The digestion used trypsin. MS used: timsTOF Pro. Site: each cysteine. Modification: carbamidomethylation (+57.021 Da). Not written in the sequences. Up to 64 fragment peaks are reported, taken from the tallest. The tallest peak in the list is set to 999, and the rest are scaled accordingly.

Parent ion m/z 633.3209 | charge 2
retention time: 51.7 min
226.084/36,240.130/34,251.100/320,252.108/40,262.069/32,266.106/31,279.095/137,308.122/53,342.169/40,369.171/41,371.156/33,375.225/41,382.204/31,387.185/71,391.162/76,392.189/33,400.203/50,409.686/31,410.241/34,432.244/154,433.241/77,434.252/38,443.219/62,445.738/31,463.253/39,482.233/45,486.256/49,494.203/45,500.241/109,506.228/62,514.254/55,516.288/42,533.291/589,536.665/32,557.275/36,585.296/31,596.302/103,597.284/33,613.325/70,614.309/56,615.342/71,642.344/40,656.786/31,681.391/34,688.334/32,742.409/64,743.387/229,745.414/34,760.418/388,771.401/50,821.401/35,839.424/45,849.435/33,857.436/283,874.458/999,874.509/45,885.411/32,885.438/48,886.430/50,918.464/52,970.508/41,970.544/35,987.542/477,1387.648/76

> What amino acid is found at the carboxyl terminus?
The residue is lysine (K).

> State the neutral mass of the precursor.
Applying (m/z − 1.00728) × 2 yields 1264.627 Da.

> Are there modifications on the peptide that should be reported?
No.

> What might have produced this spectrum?
DYINQVTGIDK
Probability: 99%

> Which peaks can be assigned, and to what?
251.100 [a_2]; 279.095 [b_2]; 375.225 [y_3]; 387.185 [int. TGID]; 432.244 [y_4]; 506.228 [b_4]; 533.291 [y_5]; 615.342 [y_6-NH3]; 742.409 [y_7-H2O]; 743.387 [y_7-NH3]; 760.418 [y_7]; 857.436 [y_8-NH3]; 874.458 [y_8]; 970.508 [y_9-NH3]; 987.542 [y_9]

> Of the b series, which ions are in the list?
b2 and b4.

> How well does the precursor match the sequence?
The theoretical value, m/z 633.3222, yields a relative error of -2.1 ppm.

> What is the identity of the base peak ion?
The peak at m/z 874.458 is y_8: the last 8 residues (NQVTGIDK), charge 1+.

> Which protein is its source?
Galactose-specific lectin nattectin-like (A0A8C9XA26, Sander lucioperca), residues 75 to 85 (shared; other genes: 1).